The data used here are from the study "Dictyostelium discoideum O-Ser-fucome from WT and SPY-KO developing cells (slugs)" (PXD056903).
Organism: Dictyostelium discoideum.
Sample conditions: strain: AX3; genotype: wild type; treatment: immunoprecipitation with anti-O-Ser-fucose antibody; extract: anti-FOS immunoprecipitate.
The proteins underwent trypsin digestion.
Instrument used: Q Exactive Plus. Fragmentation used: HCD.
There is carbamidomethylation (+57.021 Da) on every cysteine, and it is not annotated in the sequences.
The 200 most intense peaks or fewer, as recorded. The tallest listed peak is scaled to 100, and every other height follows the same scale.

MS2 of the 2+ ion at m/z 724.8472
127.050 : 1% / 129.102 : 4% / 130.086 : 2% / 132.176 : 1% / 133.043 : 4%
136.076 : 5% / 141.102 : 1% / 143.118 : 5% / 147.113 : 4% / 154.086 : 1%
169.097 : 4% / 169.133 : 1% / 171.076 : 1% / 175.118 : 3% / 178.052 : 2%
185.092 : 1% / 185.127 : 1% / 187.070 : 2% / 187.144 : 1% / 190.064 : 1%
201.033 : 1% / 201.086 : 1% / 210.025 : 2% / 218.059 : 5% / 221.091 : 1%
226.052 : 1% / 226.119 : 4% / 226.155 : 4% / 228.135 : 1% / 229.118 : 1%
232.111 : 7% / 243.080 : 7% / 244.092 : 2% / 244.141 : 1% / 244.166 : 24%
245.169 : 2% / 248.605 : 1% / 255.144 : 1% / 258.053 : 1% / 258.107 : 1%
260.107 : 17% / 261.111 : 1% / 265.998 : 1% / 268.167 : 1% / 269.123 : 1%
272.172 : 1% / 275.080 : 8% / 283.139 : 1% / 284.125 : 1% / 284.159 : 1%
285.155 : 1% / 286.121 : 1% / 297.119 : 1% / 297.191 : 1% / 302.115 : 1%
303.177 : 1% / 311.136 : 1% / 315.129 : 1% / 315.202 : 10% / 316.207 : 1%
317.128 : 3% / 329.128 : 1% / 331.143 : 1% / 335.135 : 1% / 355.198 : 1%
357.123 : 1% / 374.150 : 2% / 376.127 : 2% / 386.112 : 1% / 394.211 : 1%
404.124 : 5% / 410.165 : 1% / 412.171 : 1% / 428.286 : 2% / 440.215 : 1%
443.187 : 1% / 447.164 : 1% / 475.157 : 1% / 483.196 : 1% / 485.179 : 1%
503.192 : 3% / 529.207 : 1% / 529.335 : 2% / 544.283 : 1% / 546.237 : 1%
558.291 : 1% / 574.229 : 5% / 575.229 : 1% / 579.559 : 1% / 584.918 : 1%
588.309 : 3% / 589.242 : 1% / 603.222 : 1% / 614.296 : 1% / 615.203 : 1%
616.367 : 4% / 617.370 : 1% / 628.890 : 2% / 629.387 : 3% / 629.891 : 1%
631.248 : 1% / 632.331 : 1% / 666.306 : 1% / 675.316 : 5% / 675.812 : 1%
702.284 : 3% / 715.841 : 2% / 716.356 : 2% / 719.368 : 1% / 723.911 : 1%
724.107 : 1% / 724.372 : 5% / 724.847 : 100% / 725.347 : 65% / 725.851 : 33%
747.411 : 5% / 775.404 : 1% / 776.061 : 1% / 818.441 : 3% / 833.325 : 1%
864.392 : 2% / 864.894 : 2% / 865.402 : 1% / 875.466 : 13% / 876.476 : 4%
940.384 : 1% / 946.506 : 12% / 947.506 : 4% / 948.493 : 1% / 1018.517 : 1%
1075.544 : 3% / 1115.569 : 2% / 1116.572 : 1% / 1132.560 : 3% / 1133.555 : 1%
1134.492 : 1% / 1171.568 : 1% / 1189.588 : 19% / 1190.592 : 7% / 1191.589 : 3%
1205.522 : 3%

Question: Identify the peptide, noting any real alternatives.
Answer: VCGGEAGAMSTLAPK (confident, 99%)

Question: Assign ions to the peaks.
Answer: 147.113 -> y1; 244.166 -> y2; 315.202 -> y3; 428.286 -> y4; 529.335 -> y5; 616.367 -> y6; 747.411 -> y7; 818.441 -> y8; 875.466 -> y9; 946.506 -> y10; 1075.544 -> y11; 1132.560 -> y12; 1189.588 -> y13; 675.316 -> y14(2+); 260.107 -> b2; 317.128 -> b3; 374.150 -> b4; 503.192 -> b5; 574.229 -> b6; 631.248 -> b7; 702.284 -> b8; 833.325 -> b9; 1134.492 -> b12; 1205.522 -> b13; 129.102 -> y1-H2O; 130.086 -> y1-NH3; 226.155 -> y2-H2O; 297.191 -> y3-H2O; 1171.568 -> y13-H2O; 666.306 -> y14-H2O(2+); 485.179 -> b5-H2O; 232.111 -> a2; 546.237 -> a6; 715.841 -> parent-H2O(2+); 724.847 -> parent(2+); 141.102 -> internal-AP-CO; 169.097 -> internal-AP; 185.127 -> internal-LA; 187.070 -> internal-GE; 190.064 -> internal-CG-CO; 201.086 -> internal-EA; 218.059 -> internal-CG; 244.092 -> internal-GGE; 258.107 -> internal-GEA; 275.080 -> internal-CGG; 315.129 -> internal-GGEA; 331.143 -> internal-AGAM; 404.124 -> internal-CGGE; 133.043 -> imm C(cam); 245.169 -> y2 isotope; 261.111 -> b2 isotope; 316.207 -> y3 isotope; 575.229 -> b6 isotope; 617.370 -> y6 isotope; 675.812 -> y14(2+) isotope; 725.347 -> parent(2+) isotope; 725.851 -> parent(2+) 2nd isotope; 876.476 -> y9 isotope; 947.506 -> y10 isotope; 1133.555 -> y12 isotope; 1190.592 -> y13 isotope; 1191.589 -> y13 2nd isotope